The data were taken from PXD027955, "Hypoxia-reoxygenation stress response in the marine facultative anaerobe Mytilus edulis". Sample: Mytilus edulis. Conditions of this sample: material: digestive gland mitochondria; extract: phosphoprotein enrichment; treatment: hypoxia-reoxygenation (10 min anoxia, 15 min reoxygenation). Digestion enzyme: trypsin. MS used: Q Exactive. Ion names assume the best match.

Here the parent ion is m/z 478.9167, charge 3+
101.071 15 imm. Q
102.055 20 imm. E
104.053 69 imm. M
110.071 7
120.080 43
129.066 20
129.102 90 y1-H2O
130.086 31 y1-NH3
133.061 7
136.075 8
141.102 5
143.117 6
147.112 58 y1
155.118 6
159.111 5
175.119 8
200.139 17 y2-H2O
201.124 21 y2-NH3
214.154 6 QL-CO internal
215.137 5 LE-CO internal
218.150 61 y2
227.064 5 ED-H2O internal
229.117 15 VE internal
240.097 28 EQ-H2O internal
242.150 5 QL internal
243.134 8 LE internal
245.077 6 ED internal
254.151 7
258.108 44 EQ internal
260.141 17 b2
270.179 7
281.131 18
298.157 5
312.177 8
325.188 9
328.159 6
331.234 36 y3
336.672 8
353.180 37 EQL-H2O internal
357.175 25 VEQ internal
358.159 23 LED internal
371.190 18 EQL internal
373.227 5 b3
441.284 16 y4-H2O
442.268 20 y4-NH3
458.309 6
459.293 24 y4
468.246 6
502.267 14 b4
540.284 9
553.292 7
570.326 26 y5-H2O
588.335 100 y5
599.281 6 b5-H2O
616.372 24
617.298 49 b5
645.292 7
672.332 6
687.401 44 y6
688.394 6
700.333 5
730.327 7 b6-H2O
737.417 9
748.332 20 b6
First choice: MKLEDMVEQLAK 0.99
Mods: none; Formula: C61H107N15O20S2; Monoisotopic mass: 1433.7258 Da; Explained intensity: 79%; Bond coverage: 10 of 11; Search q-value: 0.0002; From protein: Oxysterol-binding protein (MEDL_33886, A0A8S3SNY9); Residues: 222-233; Organism: Mytilus edulis